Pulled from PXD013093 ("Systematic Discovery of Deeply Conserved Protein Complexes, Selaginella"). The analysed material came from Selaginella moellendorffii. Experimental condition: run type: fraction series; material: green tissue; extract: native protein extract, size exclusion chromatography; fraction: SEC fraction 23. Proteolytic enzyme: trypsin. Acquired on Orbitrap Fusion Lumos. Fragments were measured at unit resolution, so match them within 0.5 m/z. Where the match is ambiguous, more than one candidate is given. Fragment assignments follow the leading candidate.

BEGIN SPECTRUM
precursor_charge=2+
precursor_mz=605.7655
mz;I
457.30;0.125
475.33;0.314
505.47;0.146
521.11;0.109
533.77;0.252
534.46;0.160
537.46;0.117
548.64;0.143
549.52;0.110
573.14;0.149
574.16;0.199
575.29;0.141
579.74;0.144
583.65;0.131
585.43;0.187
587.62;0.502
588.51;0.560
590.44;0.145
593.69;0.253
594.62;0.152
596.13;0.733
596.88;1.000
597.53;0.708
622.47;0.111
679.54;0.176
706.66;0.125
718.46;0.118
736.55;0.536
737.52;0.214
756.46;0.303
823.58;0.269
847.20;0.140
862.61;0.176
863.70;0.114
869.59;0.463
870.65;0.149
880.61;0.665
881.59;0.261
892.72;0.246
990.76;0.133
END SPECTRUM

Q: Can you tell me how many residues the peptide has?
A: Its length is 12 residues.

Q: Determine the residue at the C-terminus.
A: Arginine, written R.

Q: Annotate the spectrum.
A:
622.47	y4
679.54	y5 +G
736.55	y6 +G
823.58	y7 +S
880.61	y8 +G
505.47	y9^2+ +E
862.61	y8-H2O
457.30	b6-H2O
718.46	b9-H2O
475.33	b6 or y3
596.88	precursor-H2O^2+
737.52	y6 M+1
863.70	y8-H2O M+1
881.59	y8 M+1

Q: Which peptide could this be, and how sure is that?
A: GSGEGSGGFWNR
Estimated confidence: firm, 99%

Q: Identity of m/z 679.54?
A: m/z 679.54 is labelled y5, which refers to the last 5 residues (GFWNR), charge 1+.

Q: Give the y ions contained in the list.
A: y4, y5, y6, y7, y8 and y9.

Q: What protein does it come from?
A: Thioredoxin reductase (SELMODRAFT_231788, D8RKB2), residues 134 to 145 (other genes whose proteins hold it: 1).